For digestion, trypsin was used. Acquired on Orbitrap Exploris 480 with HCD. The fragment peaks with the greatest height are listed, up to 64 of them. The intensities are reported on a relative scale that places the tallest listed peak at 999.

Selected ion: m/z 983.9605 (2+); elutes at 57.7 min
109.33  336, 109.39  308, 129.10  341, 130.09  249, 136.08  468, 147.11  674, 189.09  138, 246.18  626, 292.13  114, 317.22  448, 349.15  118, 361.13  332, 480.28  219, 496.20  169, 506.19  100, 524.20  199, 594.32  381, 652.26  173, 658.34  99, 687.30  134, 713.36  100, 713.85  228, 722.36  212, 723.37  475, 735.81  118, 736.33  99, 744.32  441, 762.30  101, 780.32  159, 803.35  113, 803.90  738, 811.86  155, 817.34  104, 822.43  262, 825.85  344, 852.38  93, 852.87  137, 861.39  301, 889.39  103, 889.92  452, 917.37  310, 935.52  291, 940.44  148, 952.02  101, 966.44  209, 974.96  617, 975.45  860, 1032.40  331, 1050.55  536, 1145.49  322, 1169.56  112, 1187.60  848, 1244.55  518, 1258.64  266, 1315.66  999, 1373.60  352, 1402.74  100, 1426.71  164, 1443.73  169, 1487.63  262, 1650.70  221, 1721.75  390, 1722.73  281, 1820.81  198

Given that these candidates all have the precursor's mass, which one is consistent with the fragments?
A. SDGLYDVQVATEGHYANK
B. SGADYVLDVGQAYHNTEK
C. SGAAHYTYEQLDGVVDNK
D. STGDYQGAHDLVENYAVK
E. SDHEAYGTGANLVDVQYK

STGDYQGAHDLVENYAVK, option D. Matched b and y ions by option: 3 for A, 3 for B, 3 for C, 35 for D and 3 for E.

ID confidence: very strong, 99%
Fragment matches:
- 1315.66: y12
- 975.45: precursor-NH3^2
- 1187.60: y10
- 803.90: y14^2
- 147.11: y1
- 246.18: y2
- 974.96: precursor-H2O^2
- 1050.55: y9
- 1244.55: b12
- 723.37: y6
- 136.08: imm. Y
- 889.92: y16^2
- 317.22: y3
- 744.32: b14^2
- 1721.75: b16
- 594.32: y5
- 1373.60: b13
- 825.85: b15^2
- 129.10: y1-H2O
- 361.13: b4
- 1032.40: b10
- 1145.49: b11
- 917.37: b9
- 935.52: y8
- 1258.64: y11
- 1487.63: b14
- 822.43: y7
- 130.09: y1-NH3
- 713.85: y13-NH3^2
- 1650.70: b15
- 480.28: y4
- 722.36: y13^2
- 524.20: b5
- 1820.81: b17
- 652.26: b6
- 1443.73: y13
- 496.20: a5
- 1426.71: y13-NH3
- 780.32: b8
- 940.44: y17^2
- 189.09: b2
- 852.87: b16-NH3^2
- 687.30: b13^2
- 735.81: b14-NH3^2
- 349.15: internal YQG
- 292.13: internal YQ
- 817.34: b15-NH3^2
- 889.39: a9
- 762.30: b8-H2O
- 713.36: y13-H2O^2
- 506.19: b5-H2O
- 658.34: y12^2